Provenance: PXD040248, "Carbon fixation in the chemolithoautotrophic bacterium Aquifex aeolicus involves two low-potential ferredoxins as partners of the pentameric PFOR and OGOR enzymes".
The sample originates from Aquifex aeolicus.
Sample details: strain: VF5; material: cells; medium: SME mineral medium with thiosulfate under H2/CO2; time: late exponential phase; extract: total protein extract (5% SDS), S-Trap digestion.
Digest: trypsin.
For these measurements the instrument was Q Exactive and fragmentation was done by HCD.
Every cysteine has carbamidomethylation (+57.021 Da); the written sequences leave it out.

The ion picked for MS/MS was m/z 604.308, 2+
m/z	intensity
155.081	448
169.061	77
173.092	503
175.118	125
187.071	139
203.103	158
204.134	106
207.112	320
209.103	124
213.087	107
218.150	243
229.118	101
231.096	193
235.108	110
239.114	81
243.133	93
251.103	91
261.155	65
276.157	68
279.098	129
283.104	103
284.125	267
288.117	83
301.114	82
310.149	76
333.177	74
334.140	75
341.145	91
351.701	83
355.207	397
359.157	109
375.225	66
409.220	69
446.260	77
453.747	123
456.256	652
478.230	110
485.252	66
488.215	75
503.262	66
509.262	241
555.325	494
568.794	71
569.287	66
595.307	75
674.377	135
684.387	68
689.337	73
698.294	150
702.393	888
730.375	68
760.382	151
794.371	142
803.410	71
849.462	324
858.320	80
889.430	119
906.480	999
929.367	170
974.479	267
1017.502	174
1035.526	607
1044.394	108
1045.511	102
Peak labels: 218.150: y2 | 355.207: y3 | 456.256: y4 | 555.325: y5 | 702.393: y6 | 351.701: y6²⁺ | 849.462: y7 | 906.480: y8 | 453.747: y8²⁺ | 1035.526: y9 | 568.794: y10²⁺ | 173.092: b2 | 359.157: b4 | 684.387: y6-H2O | 509.262: y9-H2O²⁺ | 155.081: b2-H2O | 284.125: b3-H2O | 341.145: b4-H2O | 488.215: b5-H2O | 595.307: precursor-H2O²⁺ | 169.061: int. EG-H2O | 187.071: int. EG | 203.103: int. TE-CO | 209.103: int. HA | 213.087: int. TE-H2O | 231.096: int. TE | 239.114: int. TH | 288.117: int. TEG | 310.149: int. THA | 334.140: int. EGF | 409.220: int. VTHA | 485.252: int. FVTH
Top candidate: ATEGFFVTHAK (0.99)
Modified residues: none
Bond coverage: 9 of 10
Source protein: Ferredoxin oxidoreductase alpha subunit (forA2, O67229)
Location: 181-191
Measured neutral mass: 1206.601 Da
Specificity: one end was not made by the enzyme
Order not fixed by the main ion series: A10-K11